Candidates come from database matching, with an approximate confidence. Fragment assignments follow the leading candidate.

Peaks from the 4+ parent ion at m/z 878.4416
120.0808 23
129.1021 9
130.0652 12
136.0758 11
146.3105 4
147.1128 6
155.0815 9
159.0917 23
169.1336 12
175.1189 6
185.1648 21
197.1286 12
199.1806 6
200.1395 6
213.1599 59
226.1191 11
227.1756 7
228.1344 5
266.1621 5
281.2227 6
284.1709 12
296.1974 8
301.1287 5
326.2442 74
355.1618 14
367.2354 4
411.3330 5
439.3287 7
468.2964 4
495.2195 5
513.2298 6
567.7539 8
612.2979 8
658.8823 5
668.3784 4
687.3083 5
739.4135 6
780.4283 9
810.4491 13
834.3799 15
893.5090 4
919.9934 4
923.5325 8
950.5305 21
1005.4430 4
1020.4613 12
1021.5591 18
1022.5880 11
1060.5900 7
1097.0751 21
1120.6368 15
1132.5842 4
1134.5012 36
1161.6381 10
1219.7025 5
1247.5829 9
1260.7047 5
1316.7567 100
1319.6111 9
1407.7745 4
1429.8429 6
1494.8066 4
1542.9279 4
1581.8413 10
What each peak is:
- 147.1128: y(1) +K
- 284.1709: y(2) +H
- 468.2964: y(4) +AL
- 668.3784: y(6) +AE
- 739.4135: y(7) +A
- 810.4491: y(8) +A
- 923.5325: y(9) +L
- 1060.5900: y(10) +H
- 1161.6381: y(11) +T
- 1260.7047: y(12) +V
- 1407.7745: y(13) +F
- 1494.8066: y(14) +S
- 1581.8413: y(15) +S
- 919.9934: y(18)++ +SAV
- 1097.0751: y(22)++
- 1132.5842: y(23)++ +A
- 687.3083: b(6)
- 834.3799: b(7) +F
- 1020.4613: b(8) +W
- 1134.5012: b(9) +N
- 567.7539: b(9)++
- 1247.5829: b(10) +I
- 129.1021: y(1)-H2O
- 266.1621: y(2)-H2O
- 226.1191: internal-APG
- 355.1618: internal-PGAE
- 513.2298: internal-PGAESA
- 120.0808: imm(F)
- 159.0917: imm(W)
Possible sequences: {"IDSHSFFWNIAPGAESAVSSFVTHLAAAEALHK": "99%"}
Modifications: none
Elemental formula: C161H236N42O47
Theoretical neutral mass: 3509.7368 Da
Intensity explained: 37%
Bonds covered: 20 of 32
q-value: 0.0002
Measured neutral mass: 3509.737 Da
Stretches of unproven order: I1-F6, P12-E15, S16-V18, A28-E29, A30-L31
Likely interfering peptide: VLLLPVVAGISYELIR [z=2] - y(1) 175.1189, b(2) 213.1599, b(3) 326.2442, b(4) 439.3287, y(6) 780.4283, y(7) 893.5090, y(8) 950.5305, y(10) 1120.6368, y(11) 1219.7025, y(12) 1316.7567, y(13) 1429.8429, y(14) 1542.9279

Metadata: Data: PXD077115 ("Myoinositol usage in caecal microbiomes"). Source organism: Gallus gallus. The study asks how gut bacteria of laying hens use myo-inositol, using anaerobic enrichment cultures from ileal and caecal digesta of three hens grown in minimal medium without myo-inositol, with unlabelled myo-inositol or with 13C-labelled myo-inositol. Cultures were sampled over a 36 h time course for metaproteomics with protein stable-isotope probing and 13C-NMR metabolomics. Recorded for this sample: material: enrichment culture cell pellet from caecal digesta; treatment: 13C-labelled myo-inositol, 1 mM; dose: 1 mM; time: 8 hour incubation; medium: anaerobic minimal medium, 39 °C. Enzymatic digestion was performed using trypsin. Instrument and fragmentation method: Q Exactive HF, HCD.